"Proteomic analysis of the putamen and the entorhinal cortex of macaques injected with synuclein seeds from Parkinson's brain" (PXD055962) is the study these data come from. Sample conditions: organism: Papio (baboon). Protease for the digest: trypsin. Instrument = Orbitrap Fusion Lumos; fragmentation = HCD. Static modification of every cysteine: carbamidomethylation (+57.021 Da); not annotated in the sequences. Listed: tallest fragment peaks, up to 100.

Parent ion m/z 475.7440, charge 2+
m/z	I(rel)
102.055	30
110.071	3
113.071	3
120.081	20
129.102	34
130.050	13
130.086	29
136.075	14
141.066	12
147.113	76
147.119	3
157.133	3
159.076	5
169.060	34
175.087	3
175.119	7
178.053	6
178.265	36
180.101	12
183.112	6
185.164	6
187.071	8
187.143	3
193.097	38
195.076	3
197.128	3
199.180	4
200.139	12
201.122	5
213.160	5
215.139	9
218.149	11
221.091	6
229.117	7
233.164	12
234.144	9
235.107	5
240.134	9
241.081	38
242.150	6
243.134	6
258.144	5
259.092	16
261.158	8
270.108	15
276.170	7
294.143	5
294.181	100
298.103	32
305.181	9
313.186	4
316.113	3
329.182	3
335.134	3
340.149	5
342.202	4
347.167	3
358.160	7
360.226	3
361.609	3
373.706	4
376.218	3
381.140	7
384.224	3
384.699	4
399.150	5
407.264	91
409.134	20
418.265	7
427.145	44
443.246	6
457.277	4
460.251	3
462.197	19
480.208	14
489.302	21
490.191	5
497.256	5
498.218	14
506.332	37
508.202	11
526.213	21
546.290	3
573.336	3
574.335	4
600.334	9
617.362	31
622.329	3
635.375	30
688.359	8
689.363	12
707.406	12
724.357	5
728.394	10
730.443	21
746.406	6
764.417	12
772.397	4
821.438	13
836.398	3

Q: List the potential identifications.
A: EGEEVLFK - high, 99%

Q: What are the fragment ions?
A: y2 = 294.181, y3 = 407.264, y1 = 147.113, b4-H2O = 427.145, int. EE-H2O = 241.081, y4 = 506.332, y1-H2O = 129.102, b2-H2O = 169.060, b3-H2O = 298.103, y5-H2O = 617.362, a1 = 102.055, y5 = 635.375, y1-NH3 = 130.086, b5-H2O = 526.213, y4-NH3 = 489.302, imm F = 120.081, int. EE = 259.092, y7 = 821.438, y6 = 764.417, int. LF-CO = 233.164, b2 = 187.071, int. LF = 261.158, y2-H2O = 276.170, int. EEV = 358.160, int. EV = 229.117, int. VL-CO = 185.164, y6-H2O = 746.406, int. EEV-H2O = 340.149, int. EV-CO = 201.122, a2 = 159.076, int. VL = 213.160, int. EVL = 342.202, y6-H2O²⁺ = 373.706, int. VLF = 360.226, b3 = 316.113

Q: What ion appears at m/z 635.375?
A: The signal at m/z 635.375 is annotated y5: the last 5 residues (EVLFK), charge 1+.